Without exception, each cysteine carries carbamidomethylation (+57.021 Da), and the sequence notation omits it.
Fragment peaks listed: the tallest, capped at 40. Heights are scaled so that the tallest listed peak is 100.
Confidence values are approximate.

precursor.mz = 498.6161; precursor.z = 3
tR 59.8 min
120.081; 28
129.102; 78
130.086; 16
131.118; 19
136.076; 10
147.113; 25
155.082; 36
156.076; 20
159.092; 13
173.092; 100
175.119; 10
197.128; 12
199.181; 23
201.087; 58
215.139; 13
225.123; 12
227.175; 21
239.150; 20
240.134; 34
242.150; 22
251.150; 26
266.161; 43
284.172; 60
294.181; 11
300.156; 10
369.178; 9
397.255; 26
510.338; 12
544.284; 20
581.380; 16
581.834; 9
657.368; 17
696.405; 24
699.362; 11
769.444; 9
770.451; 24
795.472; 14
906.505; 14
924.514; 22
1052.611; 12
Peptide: AEIQKEVDALLHK, 99%
Modified residues: none
Molecular formula: C66H112N18O21
Theoretical neutral mass: 1492.8249 Da
Precursor mass error: +1.0 ppm
Intensity explained: 67%
Cleavages seen: 10 of 12
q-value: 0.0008
Source protein: Serine hydroxymethyltransferase (glyA, Q73JA7)
Observed mass: 1492.826 Da
Order taken from the database: A1-E2, I3-Q4
Peak annotations:
* 129.102 = y1-H2O
* 130.086 = y1-NH3
* 147.113 = y1
* 173.092 = a2
* 199.181 = int(LL-CO)
* 201.087 = b2
* 227.175 = int(LL)
* 242.150 = int(IQ)
* 251.150 = int(LH)
* 266.161 = y2-H2O
* 284.172 = y2
* 300.156 = int(DAL)
* 397.255 = y3
* 510.338 = y4
* 581.380 = y5
* 581.834 = y10-H2O^2
* 696.405 = y6
* 699.362 = b6
* 795.472 = y7
* 906.505 = y8-H2O
* 924.514 = y8
* 1052.611 = y9

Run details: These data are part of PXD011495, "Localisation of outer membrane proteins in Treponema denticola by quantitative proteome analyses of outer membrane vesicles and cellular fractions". Organism(s): Treponema denticola ATCC 35405. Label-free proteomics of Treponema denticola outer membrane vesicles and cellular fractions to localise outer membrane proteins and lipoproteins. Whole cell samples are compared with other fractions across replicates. Experimental condition: strain: ATCC 35405. The proteins were cleaved with trypsin. Instrument: Q Exactive.